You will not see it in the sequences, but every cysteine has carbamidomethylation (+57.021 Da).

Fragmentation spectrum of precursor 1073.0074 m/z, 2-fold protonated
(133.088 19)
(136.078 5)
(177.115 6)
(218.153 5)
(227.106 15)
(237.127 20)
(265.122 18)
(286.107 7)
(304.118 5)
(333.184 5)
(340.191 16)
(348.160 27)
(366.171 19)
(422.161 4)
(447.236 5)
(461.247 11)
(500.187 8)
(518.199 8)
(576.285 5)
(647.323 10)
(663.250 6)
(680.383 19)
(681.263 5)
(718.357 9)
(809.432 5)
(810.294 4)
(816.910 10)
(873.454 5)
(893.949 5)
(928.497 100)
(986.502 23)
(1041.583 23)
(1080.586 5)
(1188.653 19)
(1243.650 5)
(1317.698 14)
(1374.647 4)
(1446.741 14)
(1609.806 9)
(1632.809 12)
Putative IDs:
* ESSMTYEEFLPLAAENSAR [0.99]
Mods: none; Calculated mass: 2143.9732 Da; Mass error: +12.6 ppm; Protein: 5'-methylthioadenosine/S-adenosylhomocysteine nucleosidase (mtnN, A0A1D2L038); Position in protein: 204-222; Precursor neutral mass: 2144.000 Da
Assigned peaks: immonium Y at 136.078 | internal TY-CO at 237.127 | internal TY at 265.122 | b3-H2O at 286.107 | b3 at 304.118 | internal YEE at 422.161 | y4 at 447.236 | b5-H2O at 518.199 | y5 at 576.285 | y6 at 647.323 | b6-H2O at 681.263 | y7 at 718.357 | y9 at 928.497 | y10 at 1041.583 | y11 at 1188.653 | y12 at 1317.698 | y13 at 1446.741 | y14 at 1609.806

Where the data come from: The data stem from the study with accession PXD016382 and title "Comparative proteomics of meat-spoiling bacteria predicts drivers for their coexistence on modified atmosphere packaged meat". Enzyme used for proteolysis: trypsin. Instrument: Q Exactive HF-X, HCD.